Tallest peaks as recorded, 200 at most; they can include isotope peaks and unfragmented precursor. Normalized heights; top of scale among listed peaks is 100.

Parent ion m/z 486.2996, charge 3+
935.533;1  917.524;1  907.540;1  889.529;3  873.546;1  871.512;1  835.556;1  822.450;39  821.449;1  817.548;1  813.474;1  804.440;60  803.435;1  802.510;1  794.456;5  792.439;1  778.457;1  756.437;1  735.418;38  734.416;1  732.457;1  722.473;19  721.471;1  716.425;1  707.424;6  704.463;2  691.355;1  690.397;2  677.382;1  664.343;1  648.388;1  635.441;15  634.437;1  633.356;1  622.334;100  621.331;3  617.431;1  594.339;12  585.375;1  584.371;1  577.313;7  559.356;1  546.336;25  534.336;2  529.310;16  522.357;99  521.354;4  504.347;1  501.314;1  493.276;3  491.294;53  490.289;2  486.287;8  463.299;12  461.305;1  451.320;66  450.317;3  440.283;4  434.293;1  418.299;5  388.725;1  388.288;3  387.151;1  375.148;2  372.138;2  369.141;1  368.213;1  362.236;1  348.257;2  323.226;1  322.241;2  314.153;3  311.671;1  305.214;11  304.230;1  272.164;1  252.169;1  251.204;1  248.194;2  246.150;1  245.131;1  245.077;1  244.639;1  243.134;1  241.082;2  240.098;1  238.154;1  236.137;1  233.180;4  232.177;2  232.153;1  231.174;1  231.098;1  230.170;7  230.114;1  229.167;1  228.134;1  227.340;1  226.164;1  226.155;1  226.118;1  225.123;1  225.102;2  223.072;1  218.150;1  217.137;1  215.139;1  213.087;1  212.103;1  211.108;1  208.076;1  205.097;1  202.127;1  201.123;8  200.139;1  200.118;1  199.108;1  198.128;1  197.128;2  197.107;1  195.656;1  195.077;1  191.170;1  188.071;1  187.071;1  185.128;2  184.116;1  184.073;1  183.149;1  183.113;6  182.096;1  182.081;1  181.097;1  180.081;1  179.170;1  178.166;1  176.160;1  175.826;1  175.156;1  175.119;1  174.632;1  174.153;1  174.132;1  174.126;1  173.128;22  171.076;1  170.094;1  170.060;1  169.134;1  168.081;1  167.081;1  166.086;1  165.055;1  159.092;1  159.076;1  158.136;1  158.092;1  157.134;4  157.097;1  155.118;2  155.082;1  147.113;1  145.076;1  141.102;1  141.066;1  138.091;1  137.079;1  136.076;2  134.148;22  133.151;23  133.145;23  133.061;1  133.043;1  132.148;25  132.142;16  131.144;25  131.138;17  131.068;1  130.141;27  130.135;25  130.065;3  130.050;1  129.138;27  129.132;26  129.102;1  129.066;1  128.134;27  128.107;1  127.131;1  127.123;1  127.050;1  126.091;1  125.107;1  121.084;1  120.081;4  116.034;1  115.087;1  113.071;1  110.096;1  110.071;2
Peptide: [+304.2071]-WMLSLAK[+304.2071] (firm)
PTMs: a TMTpro tag on the N-terminus and a TMTpro tag on K7
Elemental formula: C56[13C]14H115N11[15N]4O15S
Calculated monoisotopic mass: 1455.8769 Da
Precursor mass error: +0.1 ppm
Backbone bonds with an ion: 6 of 6
Protein match: 2',3'-cyclic-nucleotide 3'-phosphodiesterase (Cnp, P13233)
Location: 379-385
Neutral mass: 1455.877 Da
What each peak is:
y1	451.320
y1^2	226.164
y2	522.357
y3	635.441
y4	722.473
y5	835.556
b1	491.294
b2	622.334
b3	735.418
b4	822.450
b5	935.533
y1-NH3	434.293
y2-H2O	504.347
y3-H2O	617.431
y4-H2O	704.463
y5-H2O	817.548
b4-H2O	804.440
b5-H2O	917.524
a1	463.299
a2	594.339
a3	707.424
a4	794.456
a5	907.540
internal LA-CO	157.134
internal LS-CO	173.128
internal LS-H2O	183.113
internal LA	185.128
internal LS	201.123
internal ML-CO	217.137
internal ML	245.131
imm W	159.092
cleaved tag	305.214
reporter	127.123
reporter	127.131
reporter	128.134
reporter	129.132
reporter	129.138
reporter	130.135
reporter	130.141
reporter	131.138
reporter	131.144
reporter	132.142
reporter	132.148
reporter	133.145
reporter	133.151
reporter	134.148
internal LA-CO 13C	158.136
internal LS-CO 13C	174.132
internal LS-H2O 13C	184.116
internal LS 13C	202.127

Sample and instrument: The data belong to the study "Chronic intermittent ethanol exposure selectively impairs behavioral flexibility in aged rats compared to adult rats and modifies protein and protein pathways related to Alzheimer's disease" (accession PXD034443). The sample originates from Rattus norvegicus. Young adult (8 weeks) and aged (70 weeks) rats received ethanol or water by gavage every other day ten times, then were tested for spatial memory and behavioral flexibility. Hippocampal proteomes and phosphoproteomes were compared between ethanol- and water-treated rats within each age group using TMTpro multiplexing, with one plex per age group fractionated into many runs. Conditions of this sample: material: hippocampus; time: aged (70 weeks old at start); tmt mix: ethanol gavage and water gavage rats; fraction: 9. Protease used: trypsin. Instrument | Q Exactive HF.